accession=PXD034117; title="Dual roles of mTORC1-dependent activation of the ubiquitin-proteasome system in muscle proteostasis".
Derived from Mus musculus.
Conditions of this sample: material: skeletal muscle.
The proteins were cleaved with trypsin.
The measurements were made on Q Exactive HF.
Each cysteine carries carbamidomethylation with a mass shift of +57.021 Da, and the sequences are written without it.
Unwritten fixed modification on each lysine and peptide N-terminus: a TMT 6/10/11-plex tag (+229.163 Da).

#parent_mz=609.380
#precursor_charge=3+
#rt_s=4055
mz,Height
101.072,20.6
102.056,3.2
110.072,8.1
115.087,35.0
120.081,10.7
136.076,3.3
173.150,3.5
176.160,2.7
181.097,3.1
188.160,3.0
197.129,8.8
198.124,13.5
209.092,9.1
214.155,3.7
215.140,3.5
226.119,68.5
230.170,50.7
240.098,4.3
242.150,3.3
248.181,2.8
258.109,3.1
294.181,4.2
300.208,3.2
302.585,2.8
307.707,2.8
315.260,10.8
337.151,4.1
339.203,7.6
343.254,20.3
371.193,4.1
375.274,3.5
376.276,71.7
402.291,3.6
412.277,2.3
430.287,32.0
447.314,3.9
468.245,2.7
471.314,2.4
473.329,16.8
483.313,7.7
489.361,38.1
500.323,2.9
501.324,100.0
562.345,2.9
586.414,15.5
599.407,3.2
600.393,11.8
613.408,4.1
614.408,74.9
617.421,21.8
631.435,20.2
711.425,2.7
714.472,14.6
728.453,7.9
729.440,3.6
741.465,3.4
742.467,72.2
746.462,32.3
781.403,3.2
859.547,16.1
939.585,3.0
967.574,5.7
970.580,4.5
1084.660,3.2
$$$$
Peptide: LSALQPQIEQLK
Est. probability: 99%
Next best: none found
Chemical formula: C77[13C]8H146N18[15N]2O23
Bond coverage: 10 of 11
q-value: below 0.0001
Source protein: Dystrophin (Dmd, P11531)
Protein's organism: Mus musculus
Order not shown by the fragments: P6-Q7
Assignments: y1 at 376.276; y2 at 489.361; y3 at 617.421; y4 at 746.462; y5 at 859.547; y7 at 1084.660; b1 at 343.254; b2 at 430.287; b3 at 501.324; b4 at 614.408; b5 at 742.467; b7 at 967.574; y3-H2O at 599.407; y3-NH3 at 600.393; y4-H2O at 728.453; y4-NH3 at 729.440; y6-NH3 at 970.580; b2-H2O at 412.277; b3-H2O at 483.313; a1 at 315.260; a2 at 402.291; a3 at 473.329; a4 at 586.414; a5 at 714.472; a7 at 939.585; internal QP-CO at 198.124; internal LQ-CO at 214.155; internal QP at 226.119; internal EQ-H2O at 240.098; internal LQ at 242.150; internal EQ at 258.109; internal LQP at 339.203; internal QIE at 371.193; internal PQIE at 468.245; immonium Q at 101.072; immonium E at 102.056; intact tag at 230.170